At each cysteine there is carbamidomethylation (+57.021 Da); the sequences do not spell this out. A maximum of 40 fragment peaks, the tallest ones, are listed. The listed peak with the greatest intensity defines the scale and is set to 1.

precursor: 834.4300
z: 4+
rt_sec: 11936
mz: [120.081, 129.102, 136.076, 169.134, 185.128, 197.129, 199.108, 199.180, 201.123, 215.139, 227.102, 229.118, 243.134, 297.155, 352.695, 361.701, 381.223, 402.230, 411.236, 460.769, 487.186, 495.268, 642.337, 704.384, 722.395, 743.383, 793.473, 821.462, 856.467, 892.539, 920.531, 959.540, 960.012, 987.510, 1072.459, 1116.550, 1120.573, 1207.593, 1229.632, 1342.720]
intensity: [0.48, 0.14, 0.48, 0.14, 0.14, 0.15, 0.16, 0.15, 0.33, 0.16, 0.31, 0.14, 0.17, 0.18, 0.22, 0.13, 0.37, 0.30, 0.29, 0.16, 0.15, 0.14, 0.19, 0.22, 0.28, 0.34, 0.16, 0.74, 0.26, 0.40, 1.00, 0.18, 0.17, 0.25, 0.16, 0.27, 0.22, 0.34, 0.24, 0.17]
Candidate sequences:
- GPRPVQSVVPEMEESGAQLLLEMLTFNPHK with an M+1 precursor, good
Elemental formula: C147H237N39O45S2 | Cleavages seen: 12 of 29 | From protein: Cyclin-dependent kinase 4 (CDK4, P11802) | Position in protein: 253-282 | Measured neutral mass: 3333.691 Da (M+1 peak) | Order not shown by the fragments: G1-S7, P10-L19, P28-K30
Peak identities: y3 381.223; y4 495.268; y5 642.337; y6 743.383; y7 856.467; y8 987.510; y9 1116.550; y10 1229.632; y11 1342.720; y21^2+ 1207.593; b7 722.395; b7^2+ 361.701; b8 821.462; b8^2+ 411.236; b9 920.531; b9^2+ 460.769; y1-H2O 129.102; b7-H2O 704.384; b7-H2O^2+ 352.695; b8-H2O^2+ 402.230; a8 793.473; a9 892.539; PV-CO internal 169.134; PV internal 197.129; PE-CO internal 199.108; LT internal 215.139; PE internal 227.102; LE internal 243.134; PEME internal 487.186; immonium F 120.081

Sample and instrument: Biological source: Homo sapiens. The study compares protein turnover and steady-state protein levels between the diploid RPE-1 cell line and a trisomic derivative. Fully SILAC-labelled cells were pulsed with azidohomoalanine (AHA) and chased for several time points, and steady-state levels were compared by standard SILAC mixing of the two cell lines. Experimental condition: material: cells. The protease used was trypsin. The method of fragmentation was HCD.